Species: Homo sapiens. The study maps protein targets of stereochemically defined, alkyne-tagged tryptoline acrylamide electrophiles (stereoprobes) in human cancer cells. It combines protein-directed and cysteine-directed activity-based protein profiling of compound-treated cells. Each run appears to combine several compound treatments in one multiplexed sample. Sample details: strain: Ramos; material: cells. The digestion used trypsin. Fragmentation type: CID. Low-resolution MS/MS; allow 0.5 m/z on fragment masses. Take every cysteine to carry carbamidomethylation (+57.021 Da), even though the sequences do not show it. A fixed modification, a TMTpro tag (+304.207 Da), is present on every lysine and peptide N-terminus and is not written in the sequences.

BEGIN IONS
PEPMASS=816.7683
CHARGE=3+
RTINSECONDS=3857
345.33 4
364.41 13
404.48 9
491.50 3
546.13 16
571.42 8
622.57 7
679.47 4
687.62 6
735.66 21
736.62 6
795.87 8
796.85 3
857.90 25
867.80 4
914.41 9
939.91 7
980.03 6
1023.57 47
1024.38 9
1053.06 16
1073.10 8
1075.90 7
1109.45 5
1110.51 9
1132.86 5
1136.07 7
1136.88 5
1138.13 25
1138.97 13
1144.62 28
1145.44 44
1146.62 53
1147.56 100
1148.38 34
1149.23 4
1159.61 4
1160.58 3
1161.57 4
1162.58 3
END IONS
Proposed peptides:
1. VSMLPSGVGPEYAERPEVAR 99%
Modifications: only the fixed ones
Formula: C101[13C]7H175N27[15N]2O33S
Calculated monoisotopic mass: 2447.2803 Da
Error: +1.1 ppm
Explained intensity: 24%
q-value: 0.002
Observed mass: 2447.283 Da
Order not shown by the fragments: P5-V8, P10-E11, Y12-E14, P16-E17, V18-R20
Assignments: 345.33 [y3] | 364.41 [y6^2] | 404.48 [b1] | 491.50 [b2] | 546.13 [y9^2] | 571.42 [y5] | 622.57 [b3] | 687.62 [y12^2] | 735.66 [b4] | 736.62 [b4 isotope] | 857.90 [y16^2] | 914.41 [y17^2] | 939.91 [b15^2] | 1075.90 [b8] | 1132.86 [b9]